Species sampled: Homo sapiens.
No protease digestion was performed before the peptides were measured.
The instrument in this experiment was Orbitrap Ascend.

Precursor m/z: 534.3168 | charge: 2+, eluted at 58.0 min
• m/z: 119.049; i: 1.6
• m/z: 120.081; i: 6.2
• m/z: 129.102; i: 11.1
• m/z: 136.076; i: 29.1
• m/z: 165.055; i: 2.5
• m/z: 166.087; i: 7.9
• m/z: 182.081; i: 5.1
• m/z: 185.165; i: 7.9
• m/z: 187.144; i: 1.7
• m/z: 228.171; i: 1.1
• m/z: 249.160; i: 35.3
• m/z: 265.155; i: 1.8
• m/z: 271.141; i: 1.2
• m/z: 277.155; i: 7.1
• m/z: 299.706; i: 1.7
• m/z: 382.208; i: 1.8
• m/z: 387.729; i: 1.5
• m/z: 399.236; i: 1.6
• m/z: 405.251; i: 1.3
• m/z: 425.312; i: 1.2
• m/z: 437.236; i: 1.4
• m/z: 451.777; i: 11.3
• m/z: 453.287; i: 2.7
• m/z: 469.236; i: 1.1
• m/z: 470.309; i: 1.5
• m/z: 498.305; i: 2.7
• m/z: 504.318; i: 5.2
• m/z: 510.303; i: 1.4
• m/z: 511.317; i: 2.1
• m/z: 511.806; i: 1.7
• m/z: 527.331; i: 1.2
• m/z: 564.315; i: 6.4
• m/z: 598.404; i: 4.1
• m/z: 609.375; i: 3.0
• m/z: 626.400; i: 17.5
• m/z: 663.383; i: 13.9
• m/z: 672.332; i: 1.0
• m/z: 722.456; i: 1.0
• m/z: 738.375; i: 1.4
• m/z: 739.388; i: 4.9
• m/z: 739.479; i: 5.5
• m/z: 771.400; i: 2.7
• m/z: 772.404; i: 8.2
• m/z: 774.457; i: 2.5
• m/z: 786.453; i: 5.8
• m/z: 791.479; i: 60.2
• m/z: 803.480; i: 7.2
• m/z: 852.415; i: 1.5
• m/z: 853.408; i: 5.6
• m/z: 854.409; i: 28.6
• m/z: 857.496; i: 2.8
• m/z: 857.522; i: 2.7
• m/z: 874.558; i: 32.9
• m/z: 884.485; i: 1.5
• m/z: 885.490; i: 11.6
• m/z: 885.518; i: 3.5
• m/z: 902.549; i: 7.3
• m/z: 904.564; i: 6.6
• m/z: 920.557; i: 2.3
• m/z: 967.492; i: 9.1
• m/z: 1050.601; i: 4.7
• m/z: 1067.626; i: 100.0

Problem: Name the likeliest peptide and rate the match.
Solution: YLKVKGNVF, 99%

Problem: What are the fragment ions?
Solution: 1067.626 (precursor), 791.479 (y7), 249.160 (a2), 874.558 (a8), 136.076 (Imm-Y), 663.383 (y6), 451.777 (b8²⁺), 166.087 (y1), 902.549 (b8), 803.480 (b7), 277.155 (b2), 904.564 (y8), 564.315 (y5), 120.081 (Imm-F), 786.453 (b7-NH3), 504.318 (b4), 885.518 (b8-NH3), 774.457 (y7-NH3), 265.155 (y2), 399.236 (internal VKGN), 387.729 (y7-NH3²⁺), 405.251 (b3), 271.141 (internal GNV), 228.171 (internal KV)
Probably co-isolated: VLDERSALY, 2+, precursor 533.28. Ions: 182.081 (y1), 738.375 (y6), 771.400 (b7), 853.408 (y7), 884.485 (b8)